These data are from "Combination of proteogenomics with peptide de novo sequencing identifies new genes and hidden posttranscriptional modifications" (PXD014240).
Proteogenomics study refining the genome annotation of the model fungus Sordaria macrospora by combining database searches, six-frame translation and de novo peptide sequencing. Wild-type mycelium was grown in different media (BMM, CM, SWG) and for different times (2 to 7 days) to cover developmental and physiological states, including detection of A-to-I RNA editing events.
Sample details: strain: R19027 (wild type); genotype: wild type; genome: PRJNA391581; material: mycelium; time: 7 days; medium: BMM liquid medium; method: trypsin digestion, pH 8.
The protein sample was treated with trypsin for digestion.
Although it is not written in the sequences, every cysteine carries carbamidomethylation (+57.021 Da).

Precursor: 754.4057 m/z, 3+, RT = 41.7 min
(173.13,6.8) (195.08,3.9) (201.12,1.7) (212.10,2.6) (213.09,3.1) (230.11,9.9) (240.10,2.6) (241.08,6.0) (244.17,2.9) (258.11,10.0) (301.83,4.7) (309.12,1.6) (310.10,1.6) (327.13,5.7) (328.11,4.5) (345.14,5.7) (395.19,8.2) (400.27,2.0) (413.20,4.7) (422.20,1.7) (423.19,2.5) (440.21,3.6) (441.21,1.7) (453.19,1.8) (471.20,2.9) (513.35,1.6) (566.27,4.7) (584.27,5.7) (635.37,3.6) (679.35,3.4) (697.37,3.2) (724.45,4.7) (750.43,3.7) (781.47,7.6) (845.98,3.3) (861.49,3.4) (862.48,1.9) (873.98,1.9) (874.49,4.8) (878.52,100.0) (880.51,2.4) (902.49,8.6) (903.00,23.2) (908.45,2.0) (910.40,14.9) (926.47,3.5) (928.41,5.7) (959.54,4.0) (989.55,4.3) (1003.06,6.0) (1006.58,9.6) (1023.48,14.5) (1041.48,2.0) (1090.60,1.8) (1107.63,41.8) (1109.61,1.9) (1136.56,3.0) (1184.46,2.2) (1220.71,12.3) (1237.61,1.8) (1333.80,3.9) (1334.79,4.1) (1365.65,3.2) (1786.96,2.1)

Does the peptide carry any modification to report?
Nope.

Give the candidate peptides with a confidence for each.
1. QESIGGGGGGQLITQPGPNLRPK (99%)

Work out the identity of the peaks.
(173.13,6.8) [internal-SI-CO] (195.08,3.9) [?] (201.12,1.7) [internal-SI] (212.10,2.6) [internal-PN] (213.09,3.1) [?] (230.11,9.9) [a2] (240.10,2.6) [b2-H2O] (241.08,6.0) [b2-NH3] (244.17,2.9) [y2] (258.11,10.0) [b2] (301.83,4.7) [?] (309.12,1.6) [?] (310.10,1.6) [?] (327.13,5.7) [b3-H2O] (328.11,4.5) [b3-NH3] (345.14,5.7) [b3] (395.19,8.2) [?] (400.27,2.0) [y3] (413.20,4.7) [?] (422.20,1.7) [?] (423.19,2.5) [?] (440.21,3.6) [b4-H2O] (441.21,1.7) [b4-NH3] (453.19,1.8) [?] (471.20,2.9) [?] (513.35,1.6) [y4] (566.27,4.7) [?] (584.27,5.7) [?] (635.37,3.6) [internal-PGPNLR] (679.35,3.4) [?] (697.37,3.2) [?] (724.45,4.7) [y6] (750.43,3.7) [?] (781.47,7.6) [y7] (845.98,3.3) [?] (861.49,3.4) [y8-NH3] (862.48,1.9) [?] (873.98,1.9) [y18^2] (874.49,4.8) [?] (878.52,100.0) [y8] (880.51,2.4) [?] (902.49,8.6) [y19^2] (903.00,23.2) [?] (908.45,2.0) [?] (910.40,14.9) [b11-H2O] (926.47,3.5) [?] (928.41,5.7) [b11] (959.54,4.0) [?] (989.55,4.3) [y9-NH3] (1003.06,6.0) [?] (1006.58,9.6) [y9] (1023.48,14.5) [b12-H2O] (1041.48,2.0) [b12] (1090.60,1.8) [y10-NH3] (1107.63,41.8) [y10] (1109.61,1.9) [?] (1136.56,3.0) [b13-H2O] (1184.46,2.2) [?] (1220.71,12.3) [y11] (1237.61,1.8) [b14-H2O] (1333.80,3.9) [y12] (1334.79,4.1) [y12 M+1] (1365.65,3.2) [b15-H2O] (1786.96,2.1) [y19-NH3]

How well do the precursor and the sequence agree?
Theory gives m/z 754.4047; the error is then +1.3 ppm.

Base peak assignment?
The peak at m/z 878.52 belongs to y8, i.e. the last 8 residues (PGPNLRPK), charge 1+.